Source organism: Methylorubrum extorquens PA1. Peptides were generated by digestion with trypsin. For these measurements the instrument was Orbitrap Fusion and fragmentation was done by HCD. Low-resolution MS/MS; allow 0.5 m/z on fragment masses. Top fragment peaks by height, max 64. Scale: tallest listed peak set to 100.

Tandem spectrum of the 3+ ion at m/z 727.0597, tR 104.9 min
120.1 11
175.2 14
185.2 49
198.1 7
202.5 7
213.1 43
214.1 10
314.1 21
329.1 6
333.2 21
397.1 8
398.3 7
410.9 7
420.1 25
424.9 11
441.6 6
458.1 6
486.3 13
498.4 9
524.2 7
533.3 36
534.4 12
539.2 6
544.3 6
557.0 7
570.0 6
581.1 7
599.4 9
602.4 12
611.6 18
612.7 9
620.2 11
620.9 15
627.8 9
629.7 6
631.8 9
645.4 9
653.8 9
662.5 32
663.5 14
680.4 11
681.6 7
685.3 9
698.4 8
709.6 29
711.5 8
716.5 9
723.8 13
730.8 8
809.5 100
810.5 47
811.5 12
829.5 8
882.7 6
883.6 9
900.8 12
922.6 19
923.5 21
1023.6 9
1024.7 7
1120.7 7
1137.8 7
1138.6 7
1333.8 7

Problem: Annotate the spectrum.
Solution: 809.5 y7 | 185.2 a2 | 810.5 y7 isotope | 213.1 b2 | 533.3 y5 | 662.5 y6 | 420.1 y4 | 314.1 b3 | 333.2 y3 | 922.6 y8 | 663.5 y6 isotope | 175.2 y1 | 486.3 b10^2 | 534.4 y5 isotope | 120.1 Imm-F | 716.5 b7 | 645.4 b6 | 1023.6 y9 | 829.5 b8 | 698.4 b7-18 | 1333.8 y13-17 | 1137.8 y10 | 544.3 b5 | 629.7 b13^2

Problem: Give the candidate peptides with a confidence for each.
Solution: VLTTETALAAANTLFELSGTR
ID confidence: 99%

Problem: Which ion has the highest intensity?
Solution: m/z 809.5 is identified as y7, representing the last 7 residues (FELSGTR), charge 1+.

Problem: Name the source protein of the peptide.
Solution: SfnB family sulfur acquisition oxidoreductase (KEC54_20650, A0AAX3WD66), residues 352 to 372; it is shared, with other genes numbering 1.

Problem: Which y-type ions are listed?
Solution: y1, y3, y4, y5, y6, y7, y8, y9 and y10.